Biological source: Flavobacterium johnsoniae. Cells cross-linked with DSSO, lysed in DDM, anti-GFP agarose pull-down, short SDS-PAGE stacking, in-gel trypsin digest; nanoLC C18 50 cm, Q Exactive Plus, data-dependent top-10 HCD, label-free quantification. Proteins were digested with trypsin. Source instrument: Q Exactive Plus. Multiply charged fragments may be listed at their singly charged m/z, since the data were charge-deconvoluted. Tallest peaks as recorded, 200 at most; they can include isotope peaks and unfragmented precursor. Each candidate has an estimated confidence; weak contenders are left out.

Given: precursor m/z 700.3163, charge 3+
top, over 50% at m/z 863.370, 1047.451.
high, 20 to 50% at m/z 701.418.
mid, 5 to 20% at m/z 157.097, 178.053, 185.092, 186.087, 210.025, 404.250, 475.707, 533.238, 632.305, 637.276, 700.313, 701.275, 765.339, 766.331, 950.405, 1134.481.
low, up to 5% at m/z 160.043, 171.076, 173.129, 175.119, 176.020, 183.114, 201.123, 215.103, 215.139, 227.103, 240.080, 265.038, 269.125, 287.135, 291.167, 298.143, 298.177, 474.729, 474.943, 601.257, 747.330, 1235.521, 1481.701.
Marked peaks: 175.119: y1 | 637.276: y5 | 863.370: y7 | 950.405: y8 | 475.707: y8++ | 1047.451: y9 | 1134.481: y10 | 1235.521: y11 | 186.087: b2 | 287.135: b3 | 765.339: b7 | 766.331: y14-NH3++ | 269.125: b3-H2O | 533.238: b5-H2O | 632.305: b6-H2O | 747.330: b7-H2O | 700.313: parent+++ | 157.097: internal-SP-CO | 173.129: internal-TV-CO | 183.114: internal-TV-H2O | 185.092: internal-SP | 201.123: internal-TV | 215.103: internal-VD | 227.103: internal-PE
Plausible peptides:
1. (cam)-AGTYTVDVTSPSPENC(cam)TSR (more likely than not, 70%)
Observed mass: 2097.927 Da